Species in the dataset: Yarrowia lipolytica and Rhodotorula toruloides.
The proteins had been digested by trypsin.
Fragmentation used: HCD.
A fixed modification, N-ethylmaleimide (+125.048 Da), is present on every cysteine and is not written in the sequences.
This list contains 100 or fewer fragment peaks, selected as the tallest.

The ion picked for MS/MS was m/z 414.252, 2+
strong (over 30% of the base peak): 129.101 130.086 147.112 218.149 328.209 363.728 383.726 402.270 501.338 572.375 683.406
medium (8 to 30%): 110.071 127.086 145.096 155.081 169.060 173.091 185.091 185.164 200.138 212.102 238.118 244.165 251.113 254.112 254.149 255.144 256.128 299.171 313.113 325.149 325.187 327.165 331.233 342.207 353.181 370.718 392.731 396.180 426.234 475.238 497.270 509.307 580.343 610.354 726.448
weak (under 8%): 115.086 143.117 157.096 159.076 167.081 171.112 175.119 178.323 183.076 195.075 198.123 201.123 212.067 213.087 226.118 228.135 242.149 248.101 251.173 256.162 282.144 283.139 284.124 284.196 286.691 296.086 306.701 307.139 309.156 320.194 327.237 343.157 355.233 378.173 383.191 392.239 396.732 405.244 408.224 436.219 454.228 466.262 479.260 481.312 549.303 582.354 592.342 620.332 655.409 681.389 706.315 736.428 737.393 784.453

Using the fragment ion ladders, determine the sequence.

Precursor m/z 414.252, charge 2+, neutral mass 826.489 Da.

y series | from C-terminus | start H2O + H+ (19.018):
y1 147.112: +128.094 = K
y2 218.149: +71.037 = A
y3 331.233: +113.084 = L/I
y4 402.270: +71.037 = A
y5 501.338: +99.068 = V
y6 572.375: +71.037 = A
y7 655.409: +83.034 = T(-18.01)
y8 726.448: +71.039 = A
Going from the last y ion to the whole peptide (MH+): 101.05 = T

From the N-terminus, the b series, with one proton (1.007) as its origin:
b2 173.091: +172.084 = a gap (could be A + T, in either order)
b3 256.128: +83.037 = T(-18.01)
b4 327.165: +71.037 = A
b5 426.234: +99.069 = V
b6 497.270: +71.036 = A
b7 610.354: +113.084 = L/I
b8 681.389: +71.035 = A
Remainder from the last b ion to MH+ minus water: 128.10 = K

The matching peptide is TAT[Dehydrated]AVALAK; 826.491 Da is its calculated mass. The masses do not tell L from I, so that choice is not read from the ladders.

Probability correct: 90%
Peaks accounted for:
363.728 y8++
501.338 y5
402.270 y4
572.375 y6
147.112 y1
129.101 y1-H2O
218.149 y2
130.086 y1-NH3
328.209 y7++
726.448 y8
155.081 b2-H2O
327.165 b4
497.270 b6
299.171 a4
610.354 b7
331.233 y3
256.128 b3
238.118 b3-H2O
325.187 AT[Dehydrated]AV internal
145.096 a2
173.091 b2
200.138 y2-H2O
254.149 T[Dehydrated]AV internal
426.234 b5
171.112 AV internal
479.260 b6-H2O
655.409 y7
226.118 AT[Dehydrated]A internal
242.149 AVA internal
405.244 precursor-H2O++
286.691 y6++
592.342 b7-H2O
355.233 AVAL internal
284.196 VAL internal
681.389 b8
408.224 b5-H2O
143.117 AV-CO internal
201.123 y2-NH3
309.156 b4-H2O
228.135 a3
251.173 y5++